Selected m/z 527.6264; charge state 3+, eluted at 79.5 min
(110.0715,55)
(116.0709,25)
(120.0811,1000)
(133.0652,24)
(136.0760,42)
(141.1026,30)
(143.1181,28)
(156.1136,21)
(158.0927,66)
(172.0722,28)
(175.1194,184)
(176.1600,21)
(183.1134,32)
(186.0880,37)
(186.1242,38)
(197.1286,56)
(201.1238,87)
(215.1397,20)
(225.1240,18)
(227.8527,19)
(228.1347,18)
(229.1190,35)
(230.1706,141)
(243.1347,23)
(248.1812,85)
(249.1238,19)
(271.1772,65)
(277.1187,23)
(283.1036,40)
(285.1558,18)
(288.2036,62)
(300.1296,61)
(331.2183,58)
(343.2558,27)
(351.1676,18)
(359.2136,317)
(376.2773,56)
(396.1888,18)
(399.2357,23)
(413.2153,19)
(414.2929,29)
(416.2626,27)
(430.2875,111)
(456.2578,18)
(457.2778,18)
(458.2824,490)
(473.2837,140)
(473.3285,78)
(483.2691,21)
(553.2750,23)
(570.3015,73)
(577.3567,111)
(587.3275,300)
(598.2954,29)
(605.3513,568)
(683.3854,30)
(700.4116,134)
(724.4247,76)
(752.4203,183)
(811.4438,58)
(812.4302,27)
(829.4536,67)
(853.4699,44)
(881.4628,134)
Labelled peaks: 120.0811 [F immonium] | 605.3513 [b3] | 458.2824 [b2] | 359.2136 [b1] | 587.3275 [y5] | 175.1194 [y1] | 752.4203 [b4] | 230.1706 [intact tag] | 473.2837 [y4] | 700.4116 [y6] | 881.4628 [b5] | 577.3567 [a3] | 430.2875 [a2] | 724.4247 [a4] | 570.3015 [y5-NH3] | 829.4536 [y7] | 158.0927 [y1-NH3] | 271.1772 [y2-NH3] | 288.2036 [y2] | 300.1296 [int. NGQ] | 331.2183 [a1] | 811.4438 [y7-H2O] | 853.4699 [a5] | 186.0880 [int. GQ] | 683.3854 [y6-NH3] | 172.0722 [int. NG] | 812.4302 [y7-NH3] | 416.2626 [y3] | 243.1347 [int. EL] | 399.2357 [y3-NH3] | 277.1187 [int. FE] | 215.1397 [int. EL-CO] | 249.1238 [int. FE-CO] | 413.2153 [int. LNGQ] | 456.2578 [y4-NH3] | 285.1558 [int. LNG] | 225.1240 [int. EL-H2O] | 228.1347 [int. LN]
Peptide candidates:
1) (+229.16)-EVFFELNGQLR (prob. 0.99)
Modified residues: a TMT 6/10/11-plex tag on the N-terminus
Calculated mass: 1579.8561 Da
Mass error: +0.8 ppm
Explained intensity: 83%
Cleavages seen: 10 of 10
Measured neutral mass: 1579.857 Da
Stretches of unproven order: none

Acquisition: Biological source: Drosophila melanogaster. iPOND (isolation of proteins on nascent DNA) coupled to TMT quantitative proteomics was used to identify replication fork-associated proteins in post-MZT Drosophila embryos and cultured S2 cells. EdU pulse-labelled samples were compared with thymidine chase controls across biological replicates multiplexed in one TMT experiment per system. Enzymatic digestion was performed using trypsin. Fragmentation technique: HCD.